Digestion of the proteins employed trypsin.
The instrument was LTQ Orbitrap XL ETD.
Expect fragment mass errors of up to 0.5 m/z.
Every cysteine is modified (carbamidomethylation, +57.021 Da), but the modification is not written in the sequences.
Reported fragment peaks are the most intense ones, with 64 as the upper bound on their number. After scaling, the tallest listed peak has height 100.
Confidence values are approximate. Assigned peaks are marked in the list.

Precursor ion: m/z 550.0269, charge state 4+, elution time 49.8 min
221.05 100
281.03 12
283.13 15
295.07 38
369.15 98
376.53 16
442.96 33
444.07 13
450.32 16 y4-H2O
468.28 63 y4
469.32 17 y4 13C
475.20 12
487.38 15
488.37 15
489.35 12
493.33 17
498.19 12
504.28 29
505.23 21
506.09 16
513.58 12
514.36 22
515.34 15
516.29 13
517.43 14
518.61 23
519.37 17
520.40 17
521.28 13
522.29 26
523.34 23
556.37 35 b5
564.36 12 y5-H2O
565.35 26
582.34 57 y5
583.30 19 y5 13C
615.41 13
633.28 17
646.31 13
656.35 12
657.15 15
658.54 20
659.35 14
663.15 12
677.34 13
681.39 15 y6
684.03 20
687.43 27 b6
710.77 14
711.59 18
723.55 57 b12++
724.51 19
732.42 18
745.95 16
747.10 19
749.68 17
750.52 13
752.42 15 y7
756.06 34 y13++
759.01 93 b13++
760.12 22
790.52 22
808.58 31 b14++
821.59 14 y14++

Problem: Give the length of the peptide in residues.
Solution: Residue count: 19.

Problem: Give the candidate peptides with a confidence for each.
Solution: HYVGVMSDKLWEAVNPSHK
Confidence: near certain, 99%

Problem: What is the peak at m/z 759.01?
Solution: m/z 759.01 is b13++: the first 13 residues (HYVGVMSDKLWEA), charge 2+.

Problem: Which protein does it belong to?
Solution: Putative retrotransposon hot spot (RHS) protein (C4B63_403g6, A0A2V2UFS7), residues 650 to 668 (other genes whose proteins hold it: 1).

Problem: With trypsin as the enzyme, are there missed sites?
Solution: n = 1; after K9.

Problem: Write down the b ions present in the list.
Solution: b5, b6, b12, b13 and b14.